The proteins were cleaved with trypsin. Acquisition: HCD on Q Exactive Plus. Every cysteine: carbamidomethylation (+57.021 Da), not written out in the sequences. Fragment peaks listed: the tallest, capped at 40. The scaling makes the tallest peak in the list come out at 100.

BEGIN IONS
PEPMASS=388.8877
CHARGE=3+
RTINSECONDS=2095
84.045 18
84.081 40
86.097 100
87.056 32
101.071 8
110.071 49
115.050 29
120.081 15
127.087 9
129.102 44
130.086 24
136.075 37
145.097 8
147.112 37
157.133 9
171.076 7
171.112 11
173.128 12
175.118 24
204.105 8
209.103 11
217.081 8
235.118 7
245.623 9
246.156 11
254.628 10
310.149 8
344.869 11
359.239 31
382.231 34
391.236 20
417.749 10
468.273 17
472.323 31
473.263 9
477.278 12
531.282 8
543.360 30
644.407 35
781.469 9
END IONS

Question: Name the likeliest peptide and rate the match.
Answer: GGPTAHTAILAR (99%)

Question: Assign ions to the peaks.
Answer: y1 (175.118), y2 (246.156), y3 (359.239), y4 (472.323), y5 (543.360), y6 (644.407), y7 (781.469), y7(2+) (391.236), y9(2+) (477.278), b2 (115.050), y7-H2O(2+) (382.231), y8-H2O(2+) (417.749), y9-H2O(2+) (468.273), a2 (87.056), int AH (209.103), int TAH (310.149), imm. L/I (86.097), imm. H (110.071)